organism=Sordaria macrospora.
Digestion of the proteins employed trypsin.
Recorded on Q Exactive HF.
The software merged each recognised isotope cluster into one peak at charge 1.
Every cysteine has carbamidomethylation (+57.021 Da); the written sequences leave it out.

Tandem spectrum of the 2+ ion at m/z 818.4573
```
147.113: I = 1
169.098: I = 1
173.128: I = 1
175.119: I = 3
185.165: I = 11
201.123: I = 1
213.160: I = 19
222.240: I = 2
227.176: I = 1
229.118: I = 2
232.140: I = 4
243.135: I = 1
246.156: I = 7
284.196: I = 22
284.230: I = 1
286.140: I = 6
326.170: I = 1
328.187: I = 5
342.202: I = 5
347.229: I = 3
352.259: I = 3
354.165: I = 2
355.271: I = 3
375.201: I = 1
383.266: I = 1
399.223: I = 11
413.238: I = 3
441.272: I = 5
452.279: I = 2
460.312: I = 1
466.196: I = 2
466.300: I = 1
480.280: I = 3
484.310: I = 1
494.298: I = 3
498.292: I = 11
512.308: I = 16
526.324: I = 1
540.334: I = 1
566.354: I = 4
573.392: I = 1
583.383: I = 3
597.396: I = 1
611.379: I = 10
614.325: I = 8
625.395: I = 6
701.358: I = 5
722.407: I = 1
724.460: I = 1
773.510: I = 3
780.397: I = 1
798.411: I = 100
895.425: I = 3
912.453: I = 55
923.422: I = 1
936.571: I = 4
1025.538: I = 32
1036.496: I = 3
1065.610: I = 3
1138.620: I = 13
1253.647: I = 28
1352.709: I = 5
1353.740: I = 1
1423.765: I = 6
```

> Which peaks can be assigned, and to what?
{"y1": 175.119, "y2": 246.156, "y3": 375.201, "y6": 614.325, "y7": 701.358, "y8": 798.411, "y9": 912.453, "y10": 1025.538, "y11": 1138.620, "y12": 1253.647, "y13": 1352.709, "y14": 1423.765, "b2": 213.160, "b3": 284.196, "b4": 383.266, "b5": 498.292, "b6": 611.379, "b7": 724.460, "y8-H2O": 780.397, "y9-NH3": 895.425, "b5-H2O": 480.280, "a2": 185.165, "a4": 355.271, "a6": 583.383, "internal PA": 169.098, "internal DL-CO": 201.123, "internal LL": 227.176, "internal DL": 229.118, "internal AVD": 286.140, "internal VDL": 328.187, "internal DLL": 342.202, "internal LAVD": 399.223, "internal VDLL": 441.272}

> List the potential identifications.
  VLAVDLLNPSPAAEAR, confident, 99%